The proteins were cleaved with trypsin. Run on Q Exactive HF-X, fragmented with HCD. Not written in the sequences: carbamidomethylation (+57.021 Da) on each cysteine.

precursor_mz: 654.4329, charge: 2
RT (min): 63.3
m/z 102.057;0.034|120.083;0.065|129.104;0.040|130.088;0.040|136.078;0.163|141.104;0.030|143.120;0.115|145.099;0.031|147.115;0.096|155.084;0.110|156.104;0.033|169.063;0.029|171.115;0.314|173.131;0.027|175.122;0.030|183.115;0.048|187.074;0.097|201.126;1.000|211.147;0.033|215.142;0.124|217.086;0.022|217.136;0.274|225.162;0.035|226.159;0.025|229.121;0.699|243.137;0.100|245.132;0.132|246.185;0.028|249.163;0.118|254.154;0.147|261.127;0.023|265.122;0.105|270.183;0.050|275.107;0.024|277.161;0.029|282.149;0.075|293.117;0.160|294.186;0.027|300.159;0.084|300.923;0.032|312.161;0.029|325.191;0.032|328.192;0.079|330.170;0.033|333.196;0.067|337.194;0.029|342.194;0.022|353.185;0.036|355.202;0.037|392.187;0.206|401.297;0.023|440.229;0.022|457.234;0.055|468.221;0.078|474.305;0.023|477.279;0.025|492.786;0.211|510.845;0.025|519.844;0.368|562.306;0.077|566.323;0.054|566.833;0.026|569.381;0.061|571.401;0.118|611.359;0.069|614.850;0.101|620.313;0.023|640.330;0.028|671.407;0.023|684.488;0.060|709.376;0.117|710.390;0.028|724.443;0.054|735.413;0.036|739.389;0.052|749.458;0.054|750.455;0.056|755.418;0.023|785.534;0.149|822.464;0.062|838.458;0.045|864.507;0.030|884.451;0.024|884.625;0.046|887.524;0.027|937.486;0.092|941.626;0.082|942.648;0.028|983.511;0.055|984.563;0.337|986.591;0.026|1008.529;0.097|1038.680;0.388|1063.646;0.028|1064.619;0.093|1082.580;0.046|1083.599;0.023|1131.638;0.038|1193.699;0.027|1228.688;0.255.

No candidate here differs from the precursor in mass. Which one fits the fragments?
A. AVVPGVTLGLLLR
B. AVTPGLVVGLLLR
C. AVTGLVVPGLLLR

Chosen: A (AVVPGVTLGLLLR).

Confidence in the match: firm
Ion assignments: 175.12 is y1, 401.30 is y3, 571.40 is y5, 684.49 is y6, 785.53 is y7, 941.63 is y9, 1038.68 is y10, 519.84 is y10²⁺, 569.38 is y11²⁺, 171.12 is b2, 270.18 is b3, 143.12 is a2